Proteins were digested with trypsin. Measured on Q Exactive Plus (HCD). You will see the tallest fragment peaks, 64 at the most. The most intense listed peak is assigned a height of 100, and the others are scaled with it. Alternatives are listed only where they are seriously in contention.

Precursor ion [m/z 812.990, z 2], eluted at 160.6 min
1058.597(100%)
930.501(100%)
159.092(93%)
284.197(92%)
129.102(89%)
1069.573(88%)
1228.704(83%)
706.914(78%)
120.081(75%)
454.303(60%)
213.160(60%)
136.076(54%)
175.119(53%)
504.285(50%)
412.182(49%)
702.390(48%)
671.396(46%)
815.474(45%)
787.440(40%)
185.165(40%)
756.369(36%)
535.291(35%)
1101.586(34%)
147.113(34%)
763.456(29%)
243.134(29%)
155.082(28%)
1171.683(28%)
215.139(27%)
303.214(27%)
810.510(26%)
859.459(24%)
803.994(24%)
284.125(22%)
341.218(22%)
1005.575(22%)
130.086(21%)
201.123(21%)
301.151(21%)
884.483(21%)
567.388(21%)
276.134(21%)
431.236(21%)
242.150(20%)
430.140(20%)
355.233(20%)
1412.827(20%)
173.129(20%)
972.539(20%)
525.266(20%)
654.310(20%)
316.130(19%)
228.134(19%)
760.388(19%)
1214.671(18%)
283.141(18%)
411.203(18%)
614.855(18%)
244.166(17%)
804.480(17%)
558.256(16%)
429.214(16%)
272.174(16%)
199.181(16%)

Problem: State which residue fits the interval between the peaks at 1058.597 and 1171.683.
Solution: Observed 113.086, residue mass 113.084, matched to leucine or isoleucine (L/I).

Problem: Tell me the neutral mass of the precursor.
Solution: That works out to 1623.965 Da: (m/z − 1.00728) × 2.

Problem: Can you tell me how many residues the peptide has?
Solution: It contains 16 residues.

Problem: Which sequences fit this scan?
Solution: VLALGIKDLGTLGAQR - 0.99

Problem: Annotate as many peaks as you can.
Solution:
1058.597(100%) y10
930.501(100%) y9
159.092(93%) ?
284.197(92%) b3
129.102(89%) ?
1069.573(88%) ?
1228.704(83%) y12
706.914(78%) y14++
120.081(75%) ?
454.303(60%) b5
213.160(60%) b2
136.076(54%) ?
175.119(53%) y1
504.285(50%) ?
412.182(49%) ?
702.390(48%) y7
671.396(46%) y13++
815.474(45%) y8
787.440(40%) ?
185.165(40%) a2
756.369(36%) ?
535.291(35%) ?
1101.586(34%) ?
147.113(34%) ?
763.456(29%) y15++
243.134(29%) ?
155.082(28%) ?
1171.683(28%) y11
215.139(27%) internal TL
303.214(27%) ?
810.510(26%) b8
859.459(24%) ?
803.994(24%) precursor-H2O++
284.125(22%) ?
341.218(22%) ?
1005.575(22%) ?
130.086(21%) ?
201.123(21%) ?
301.151(21%) ?
884.483(21%) ?
567.388(21%) b6
276.134(21%) ?
431.236(21%) y4
242.150(20%) internal ALG
430.140(20%) ?
355.233(20%) internal LALG
1412.827(20%) y14
173.129(20%) ?
972.539(20%) ?
525.266(20%) ?
654.310(20%) ?
316.130(19%) ?
228.134(19%) ?
760.388(19%) ?
1214.671(18%) ?
283.141(18%) ?
411.203(18%) ?
614.855(18%) y12++
244.166(17%) ?
804.480(17%) precursor-NH3++
558.256(16%) ?
429.214(16%) ?
272.174(16%) ?
199.181(16%) ?